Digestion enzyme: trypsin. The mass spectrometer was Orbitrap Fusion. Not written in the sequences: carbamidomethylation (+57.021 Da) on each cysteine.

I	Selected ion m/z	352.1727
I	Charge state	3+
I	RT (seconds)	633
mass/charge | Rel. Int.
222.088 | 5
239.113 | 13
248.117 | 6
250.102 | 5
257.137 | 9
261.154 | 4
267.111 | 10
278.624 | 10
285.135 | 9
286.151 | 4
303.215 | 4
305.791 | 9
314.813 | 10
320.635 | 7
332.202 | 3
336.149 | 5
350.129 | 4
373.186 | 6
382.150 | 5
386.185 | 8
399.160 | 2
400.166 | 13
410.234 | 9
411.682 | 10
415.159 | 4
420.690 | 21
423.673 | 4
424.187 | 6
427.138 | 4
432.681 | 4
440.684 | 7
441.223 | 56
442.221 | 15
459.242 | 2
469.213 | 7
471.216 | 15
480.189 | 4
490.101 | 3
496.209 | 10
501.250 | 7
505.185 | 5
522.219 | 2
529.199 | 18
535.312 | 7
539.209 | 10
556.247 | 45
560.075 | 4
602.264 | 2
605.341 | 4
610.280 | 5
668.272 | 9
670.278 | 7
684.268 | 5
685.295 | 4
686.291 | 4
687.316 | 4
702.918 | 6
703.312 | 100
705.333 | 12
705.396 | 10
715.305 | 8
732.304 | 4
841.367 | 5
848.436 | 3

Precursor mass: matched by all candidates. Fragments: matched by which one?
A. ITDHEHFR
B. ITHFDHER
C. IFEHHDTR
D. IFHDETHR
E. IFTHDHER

ITHFDHER, labeled B. Per candidate, the matched b and y ions number 3 for A, 6 for B, 1 for C, 1 for D and 4 for E.

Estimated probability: 99%
Assigned peaks:
| m/z | ion |
|---|---|
| 703.312 | y5 |
| 441.223 | y3 |
| 556.247 | y4 |
| 420.690 | y6(2+) |
| 471.216 | y7(2+) |
| 239.113 | internal TH |
| 411.682 | y6-H2O(2+) |
| 267.111 | internal HE |
| 278.624 | y4(2+) |
| 285.135 | internal HF |
| 257.137 | internal HF-CO |
| 386.185 | internal THF |
| 424.187 | y3-NH3 |
| 686.291 | y5-NH3 |
| 286.151 | y2-H2O |
| 685.295 | y5-H2O |